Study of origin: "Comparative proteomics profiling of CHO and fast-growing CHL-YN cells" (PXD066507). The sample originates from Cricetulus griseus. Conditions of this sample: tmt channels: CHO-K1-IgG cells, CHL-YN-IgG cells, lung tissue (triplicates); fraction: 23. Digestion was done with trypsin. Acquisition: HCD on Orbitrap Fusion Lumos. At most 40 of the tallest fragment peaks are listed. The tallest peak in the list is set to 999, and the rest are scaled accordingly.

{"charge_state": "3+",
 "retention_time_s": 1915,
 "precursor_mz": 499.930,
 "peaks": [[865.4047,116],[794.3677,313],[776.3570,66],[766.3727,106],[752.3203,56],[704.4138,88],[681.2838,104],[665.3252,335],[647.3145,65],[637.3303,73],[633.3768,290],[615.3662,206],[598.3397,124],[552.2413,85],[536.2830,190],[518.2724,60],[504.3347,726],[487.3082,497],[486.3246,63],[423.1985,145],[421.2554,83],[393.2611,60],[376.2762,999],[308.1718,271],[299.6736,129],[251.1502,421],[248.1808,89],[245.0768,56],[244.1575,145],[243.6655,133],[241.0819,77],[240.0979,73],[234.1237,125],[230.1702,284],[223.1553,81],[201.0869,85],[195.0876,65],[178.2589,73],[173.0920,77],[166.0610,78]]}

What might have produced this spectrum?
{"LHGLDEEAEQK(+229.16)": "confident"}

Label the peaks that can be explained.
173.0920 = internal-EA-CO | 195.0876 = internal-HG | 201.0869 = internal-EA | 223.1553 = a2 | 230.1702 = whole tag | 244.1575 = y2-NH3(2+) | 245.0768 = internal-DE | 251.1502 = b2 | 308.1718 = b3 | 376.2762 = y1 | 393.2611 = a4 | 421.2554 = b4 | 423.1985 = internal-HGLD | 486.3246 = y2-H2O | 487.3082 = y2-NH3 | 504.3347 = y2 | 518.2724 = b5-H2O | 536.2830 = b5 | 615.3662 = y3-H2O | 633.3768 = y3 | 637.3303 = a6 | 647.3145 = b6-H2O | 665.3252 = b6 | 704.4138 = y4 | 766.3727 = a7 | 776.3570 = b7-H2O | 794.3677 = b7 | 865.4047 = b8